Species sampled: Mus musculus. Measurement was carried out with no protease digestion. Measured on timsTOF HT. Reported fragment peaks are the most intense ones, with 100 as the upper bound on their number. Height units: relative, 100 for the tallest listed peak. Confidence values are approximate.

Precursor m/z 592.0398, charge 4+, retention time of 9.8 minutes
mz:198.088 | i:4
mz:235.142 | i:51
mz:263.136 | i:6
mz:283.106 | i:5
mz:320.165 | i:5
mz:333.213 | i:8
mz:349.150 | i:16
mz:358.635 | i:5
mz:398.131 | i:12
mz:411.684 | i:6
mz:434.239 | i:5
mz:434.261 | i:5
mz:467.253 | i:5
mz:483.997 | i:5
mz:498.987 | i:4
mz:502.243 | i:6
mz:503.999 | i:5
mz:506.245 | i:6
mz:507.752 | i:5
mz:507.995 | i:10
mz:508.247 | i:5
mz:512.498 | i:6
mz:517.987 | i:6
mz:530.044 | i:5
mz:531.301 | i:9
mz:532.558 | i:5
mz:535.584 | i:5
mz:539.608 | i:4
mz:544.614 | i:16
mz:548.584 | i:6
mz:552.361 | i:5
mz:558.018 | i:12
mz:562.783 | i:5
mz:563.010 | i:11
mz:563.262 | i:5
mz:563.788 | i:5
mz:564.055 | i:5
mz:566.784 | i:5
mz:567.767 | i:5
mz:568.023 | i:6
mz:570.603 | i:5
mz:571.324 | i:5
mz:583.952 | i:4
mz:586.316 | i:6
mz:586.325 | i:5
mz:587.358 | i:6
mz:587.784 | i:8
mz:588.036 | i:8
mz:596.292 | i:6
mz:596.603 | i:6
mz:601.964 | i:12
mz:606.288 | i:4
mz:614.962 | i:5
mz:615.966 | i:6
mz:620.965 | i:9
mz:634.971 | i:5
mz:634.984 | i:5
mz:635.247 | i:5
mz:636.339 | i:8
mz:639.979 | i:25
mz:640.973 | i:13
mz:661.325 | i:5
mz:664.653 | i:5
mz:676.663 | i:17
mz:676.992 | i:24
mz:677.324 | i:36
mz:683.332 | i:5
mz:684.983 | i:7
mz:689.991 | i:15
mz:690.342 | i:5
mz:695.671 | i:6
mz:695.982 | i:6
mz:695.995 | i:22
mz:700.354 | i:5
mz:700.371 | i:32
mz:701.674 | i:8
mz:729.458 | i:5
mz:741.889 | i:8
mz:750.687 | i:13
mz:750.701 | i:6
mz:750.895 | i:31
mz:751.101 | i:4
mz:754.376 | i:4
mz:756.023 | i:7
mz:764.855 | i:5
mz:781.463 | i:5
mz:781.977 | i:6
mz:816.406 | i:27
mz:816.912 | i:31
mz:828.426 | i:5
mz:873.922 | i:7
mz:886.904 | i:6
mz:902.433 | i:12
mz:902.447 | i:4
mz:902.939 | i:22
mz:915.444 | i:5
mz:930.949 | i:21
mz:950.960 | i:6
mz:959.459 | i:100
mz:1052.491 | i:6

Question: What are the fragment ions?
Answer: 235.142 a2; 263.136 b2; 320.165 b3; 333.213 y3; 349.150 internal YGQ; 434.261 y4; 467.253 y12+++; 544.614 y14+++; 571.324 y5; 587.784 p-NH3++++; 588.036 p-NH3++++ iso1; 601.964 y16+++; 620.965 y17+++; 636.339 y11++; 639.979 y18+++; 683.332 y6-NH3; 700.371 y6; 701.674 y20+++; 741.889 y13-H2O++; 750.895 y13++; 756.023 y21+++; 816.406 y14++; 816.912 y14++ iso1; 828.426 y7; 873.922 y15++; 902.433 y16++; 902.939 y16++ iso1; 915.444 y8; 930.949 y17++; 950.960 y18-NH3++; 959.459 y18++

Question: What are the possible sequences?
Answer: {"VYGQGGGDMTQTRVSQEHTSVK": 0.99}

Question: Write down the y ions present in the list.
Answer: y3, y4, y5, y6, y7, y8, y11, y12, y13, y14, y15, y16, y17, y18, y20 and y21.

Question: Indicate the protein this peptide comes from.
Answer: Svs2 protein (Semg1, Q3B802), residues 71 to 92; number of other genes with the same peptide: 1.

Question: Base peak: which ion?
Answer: The ion y18++ gives the peak at m/z 959.459; it corresponds to the last 18 residues (GGGDMTQTRVSQEHTSVK), charge 2+.

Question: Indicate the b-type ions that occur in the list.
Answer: b2 and b3.